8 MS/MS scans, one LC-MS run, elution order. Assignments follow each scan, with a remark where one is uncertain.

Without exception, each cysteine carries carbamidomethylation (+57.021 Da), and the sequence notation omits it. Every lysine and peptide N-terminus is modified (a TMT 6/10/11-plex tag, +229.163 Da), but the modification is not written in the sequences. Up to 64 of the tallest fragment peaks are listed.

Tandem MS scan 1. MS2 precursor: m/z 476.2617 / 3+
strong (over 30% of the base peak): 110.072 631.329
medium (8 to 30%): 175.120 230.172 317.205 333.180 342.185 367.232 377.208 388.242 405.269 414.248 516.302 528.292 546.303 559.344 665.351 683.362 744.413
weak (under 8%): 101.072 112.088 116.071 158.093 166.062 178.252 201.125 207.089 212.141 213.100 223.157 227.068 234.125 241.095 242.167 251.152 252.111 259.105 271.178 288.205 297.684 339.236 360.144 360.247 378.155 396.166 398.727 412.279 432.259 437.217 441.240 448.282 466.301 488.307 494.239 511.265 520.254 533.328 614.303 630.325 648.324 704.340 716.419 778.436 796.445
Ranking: not identified

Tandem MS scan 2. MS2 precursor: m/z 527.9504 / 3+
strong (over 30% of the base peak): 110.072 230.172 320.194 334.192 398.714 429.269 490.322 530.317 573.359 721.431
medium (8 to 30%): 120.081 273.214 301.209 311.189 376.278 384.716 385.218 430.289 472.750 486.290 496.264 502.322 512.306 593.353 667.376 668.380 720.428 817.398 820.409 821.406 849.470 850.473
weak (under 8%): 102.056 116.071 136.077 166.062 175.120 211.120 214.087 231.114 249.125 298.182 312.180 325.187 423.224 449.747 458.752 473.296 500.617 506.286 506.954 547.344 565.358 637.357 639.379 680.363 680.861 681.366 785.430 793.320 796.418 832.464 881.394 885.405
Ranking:
- AQTHEFM[Oxidation]NK at M+2 (confidence 90%)
Peak identities:
110.072	immonium H
530.317	b3
230.172	tag ion
429.269	b2
398.714	b5^2+
573.359	y3-64
721.431	y4-64 M+1
490.322	y2
334.192	b4^2+
720.428	y4-64
376.278	y1
502.322	a3
301.209	b1
850.473	y5-64 M+1
512.306	b3-18
120.081	immonium F
668.380	b4 M+1
667.376	b4
849.470	y5-64
273.214	a1
639.379	a4
796.418	b5
637.357	y3
102.056	immonium E
473.296	y2-17
325.187	b4-18^2+

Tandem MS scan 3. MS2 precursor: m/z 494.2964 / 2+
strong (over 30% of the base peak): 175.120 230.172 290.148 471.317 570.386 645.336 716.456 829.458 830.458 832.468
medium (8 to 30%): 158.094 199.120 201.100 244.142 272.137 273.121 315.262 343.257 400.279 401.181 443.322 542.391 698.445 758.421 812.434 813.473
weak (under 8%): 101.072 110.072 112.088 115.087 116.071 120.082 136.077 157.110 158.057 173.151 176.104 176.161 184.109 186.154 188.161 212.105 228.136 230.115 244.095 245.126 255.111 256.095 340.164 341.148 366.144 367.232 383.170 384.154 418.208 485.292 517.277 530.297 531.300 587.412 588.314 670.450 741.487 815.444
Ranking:
- LGAVQN[Deamidated]R (confidence 99%)
Peak identities:
175.120	y1
471.317	b3
230.172	tag ion
570.386	b4
290.148	y2
645.336	y6
813.473	b6
272.137	y2-18
158.094	y1-17
698.445	b5
400.279	b2
443.322	a3
343.257	b1
542.391	a4
315.262	a1
273.121	y2-17
401.181	y3-17
228.136	int. VQ
670.450	a5
112.088	immonium R-17
418.208	y3
101.072	immonium Q
588.314	y5
517.277	y4
157.110	y1-18
485.292	precursor-18^2+
244.095	int. QN[Deamidated]

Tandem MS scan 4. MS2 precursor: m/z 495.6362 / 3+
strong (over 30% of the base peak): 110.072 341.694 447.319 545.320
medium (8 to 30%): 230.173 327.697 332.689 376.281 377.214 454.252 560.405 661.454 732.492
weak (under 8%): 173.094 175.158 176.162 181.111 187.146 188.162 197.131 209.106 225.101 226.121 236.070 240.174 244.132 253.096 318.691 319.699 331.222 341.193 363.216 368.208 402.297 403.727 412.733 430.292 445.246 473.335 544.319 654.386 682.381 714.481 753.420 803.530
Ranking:
- TVDHAATIAK (confidence 99%)
Peak identities:
341.694	b4^2+
545.320	b3
110.072	immonium H
447.319	y2
377.214	b5^2+
376.281	y1
230.173	tag ion
661.454	y4
560.405	y3
454.252	b7-18^2+
732.492	y5
332.689	b4-18^2+
412.733	b6^2+
682.381	b4
430.292	b2
331.222	b1
368.208	b5-18^2+
803.530	y6
226.121	int. AAT-18
209.106	int. HA
244.132	int. AAT
654.386	a4
225.101	int. DH-28
714.481	y5-18
753.420	b5
181.111	int. HA-28
402.297	a2
253.096	int. DH
403.727	b6-18^2+
173.094	int. AT

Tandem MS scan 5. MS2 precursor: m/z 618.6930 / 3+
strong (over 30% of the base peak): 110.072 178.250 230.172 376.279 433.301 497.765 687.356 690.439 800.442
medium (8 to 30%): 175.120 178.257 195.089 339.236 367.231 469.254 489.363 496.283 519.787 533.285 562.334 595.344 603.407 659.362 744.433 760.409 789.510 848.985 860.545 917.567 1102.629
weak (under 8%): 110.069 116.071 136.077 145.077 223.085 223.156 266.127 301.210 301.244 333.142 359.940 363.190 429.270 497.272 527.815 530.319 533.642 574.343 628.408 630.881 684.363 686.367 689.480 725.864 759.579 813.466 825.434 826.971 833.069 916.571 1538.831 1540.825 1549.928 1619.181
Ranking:
- AQQ[Deamidated]EIHGAVSGLGK (confidence 95%)
Peak identities:
110.072	immonium H
230.172	tag ion
687.356	b4
800.442	b5
376.279	y1
690.439	y5
433.301	y2
497.765	b7^2+
469.254	b6^2+
603.407	y4
917.567	y8
659.362	a4
789.510	y6
533.285	b8^2+
195.089	int. HG
860.545	y7
429.270	b2
266.127	int. HGA
527.815	y9^2+
301.210	b1
530.319	a3

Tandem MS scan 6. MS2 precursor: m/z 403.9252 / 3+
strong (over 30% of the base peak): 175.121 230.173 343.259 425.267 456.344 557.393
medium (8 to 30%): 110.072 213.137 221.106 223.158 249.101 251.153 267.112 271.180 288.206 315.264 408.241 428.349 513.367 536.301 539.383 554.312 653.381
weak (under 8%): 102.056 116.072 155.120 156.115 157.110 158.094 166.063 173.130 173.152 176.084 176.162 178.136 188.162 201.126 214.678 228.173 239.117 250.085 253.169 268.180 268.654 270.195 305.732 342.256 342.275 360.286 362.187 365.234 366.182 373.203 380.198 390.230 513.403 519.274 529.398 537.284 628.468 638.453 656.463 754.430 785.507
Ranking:
- LITVEHIR (confidence 99%)
Peak identities:
343.259	b1
456.344	b2
175.121	y1
230.173	tag ion
425.267	y3
557.393	b3
288.206	y2
249.101	int. EH-18
315.264	a1
554.312	y4
110.072	immonium H
267.112	int. EH
539.383	b3-18
213.137	y3^2+
223.158	int. HI-28
251.153	int. HI
428.349	a2
536.301	y4-18
408.241	y3-17
271.180	y2-17
653.381	y5
380.198	int. EHI
366.182	int. VEH
173.130	int. TV-28
158.094	y1-17
102.056	immonium E
268.654	y4-18^2+
529.398	a3
754.430	y6
362.187	int. EHI-18
656.463	b4
270.195	y2-18
638.453	b4-18
239.117	int. EH-28
537.284	y4-17
201.126	int. TV
628.468	a4
785.507	b5
157.110	y1-18

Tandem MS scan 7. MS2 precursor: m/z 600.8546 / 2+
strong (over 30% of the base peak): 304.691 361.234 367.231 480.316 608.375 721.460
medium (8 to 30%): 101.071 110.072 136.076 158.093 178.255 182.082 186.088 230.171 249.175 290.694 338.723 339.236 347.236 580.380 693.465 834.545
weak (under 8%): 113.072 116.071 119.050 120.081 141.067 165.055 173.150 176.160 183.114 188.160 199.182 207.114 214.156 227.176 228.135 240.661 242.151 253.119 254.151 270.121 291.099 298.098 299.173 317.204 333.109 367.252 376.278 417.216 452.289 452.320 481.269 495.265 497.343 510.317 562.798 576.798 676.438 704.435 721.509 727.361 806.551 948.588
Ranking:
- HIQLLNAY (confidence 99%)
Peak identities:
608.375	b3
367.231	b1
480.316	b2
721.460	b4
361.234	b4^2+
230.171	tag ion
136.076	immonium Y
182.082	y1
158.093	int. NA-28
339.236	a1
693.465	a4
834.545	b5
101.071	immonium Q
186.088	int. NA
110.072	immonium H
580.380	a3
452.320	a2
228.135	int. LN
253.119	y2
242.151	int. IQ
948.588	b6
227.176	int. LL
806.551	a5
704.435	b4-17
214.156	int. IQ-28
199.182	int. LL-28
510.317	b7^2+
299.173	int. LNA

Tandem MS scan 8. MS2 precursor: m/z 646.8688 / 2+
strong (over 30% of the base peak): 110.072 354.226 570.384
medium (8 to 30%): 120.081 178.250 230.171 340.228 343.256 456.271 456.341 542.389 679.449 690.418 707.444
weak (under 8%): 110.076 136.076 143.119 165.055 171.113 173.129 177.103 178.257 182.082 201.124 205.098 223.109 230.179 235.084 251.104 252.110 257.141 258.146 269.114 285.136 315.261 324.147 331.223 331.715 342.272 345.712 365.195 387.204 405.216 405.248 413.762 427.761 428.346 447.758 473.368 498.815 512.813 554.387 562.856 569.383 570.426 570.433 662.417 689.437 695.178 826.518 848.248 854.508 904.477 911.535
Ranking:
- ILNHFGLSY (confidence 99%)
Peak identities:
570.384	b3
110.072	immonium H
354.226	b4^2+
120.081	immonium F
707.444	b4
456.341	b2
456.271	b6^2+
343.256	b1
679.449	a4
230.171	tag ion
542.389	a3
690.418	b4-17
269.114	y2
315.261	a1
345.712	b4-17^2+
427.761	b5^2+
182.082	y1
447.758	b6-17^2+
205.098	int. FG
143.119	int. GL-28
258.146	int. GLS
428.346	a2
201.124	int. LS
911.535	b6
854.508	b5
136.076	immonium Y
257.141	int. HF-28
171.113	int. GL
173.129	int. LS-28
826.518	a5
365.195	int. LNH
252.110	int. NH
689.437	b4-18
285.136	int. HF
177.103	int. FG-28
251.104	y2-18
405.216	int. FGLS
512.813	b7^2+

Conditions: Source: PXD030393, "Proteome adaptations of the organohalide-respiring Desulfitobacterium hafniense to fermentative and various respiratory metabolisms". Sample source (organism): Desulfitobacterium hafniense DCB-2. Sample details: strain: DCB-2; material: cells; extract: OFF-Gel peptide fraction; fraction: 09. Enzyme: trypsin. Setup: Orbitrap Fusion Lumos, HCD.